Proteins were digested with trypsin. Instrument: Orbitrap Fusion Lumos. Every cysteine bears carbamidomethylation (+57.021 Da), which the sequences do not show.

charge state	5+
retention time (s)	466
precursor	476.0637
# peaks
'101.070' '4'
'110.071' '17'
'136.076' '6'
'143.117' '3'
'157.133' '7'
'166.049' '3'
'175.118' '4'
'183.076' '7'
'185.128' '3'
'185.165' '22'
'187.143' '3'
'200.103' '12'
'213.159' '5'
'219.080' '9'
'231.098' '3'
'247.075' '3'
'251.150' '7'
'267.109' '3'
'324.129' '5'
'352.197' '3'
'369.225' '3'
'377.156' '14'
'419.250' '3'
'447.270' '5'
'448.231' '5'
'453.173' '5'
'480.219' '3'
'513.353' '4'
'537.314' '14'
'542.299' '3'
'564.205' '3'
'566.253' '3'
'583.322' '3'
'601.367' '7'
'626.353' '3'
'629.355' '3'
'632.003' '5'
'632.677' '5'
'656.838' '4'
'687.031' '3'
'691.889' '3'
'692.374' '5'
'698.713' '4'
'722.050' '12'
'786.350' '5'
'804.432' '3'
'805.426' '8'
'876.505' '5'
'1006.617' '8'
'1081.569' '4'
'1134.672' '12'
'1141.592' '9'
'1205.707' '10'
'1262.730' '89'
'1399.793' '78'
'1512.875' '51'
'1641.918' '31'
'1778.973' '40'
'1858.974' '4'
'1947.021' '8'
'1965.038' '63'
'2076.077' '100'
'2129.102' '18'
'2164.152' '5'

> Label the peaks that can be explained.
mz,ion
175.118,y1
369.225,y3
537.314,y5
447.270,y8(2+)
1006.617,y9
1134.672,y10
1205.707,y11
1262.730,y12
1399.793,y13
1512.875,y14
1641.918,y15
1778.973,y16
632.003,y17(3+)
1965.038,y18
2164.152,y20
722.050,y20(3+)
213.159,b2
352.197,y3-NH3
876.505,y8-NH3
691.889,y13-NH3(2+)
1947.021,y18-H2O
2076.077,y19-NH3
185.165,a2
157.133,LA-CO internal
185.128,LA internal
200.103,AQ internal
251.150,LH internal
267.109,HE internal
324.129,ADH internal
453.173,ADHE internal
101.070,imm. Q
110.071,imm. H

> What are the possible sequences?
1. VLAQADHELHGAQLSLRPAPPR: firm, 99%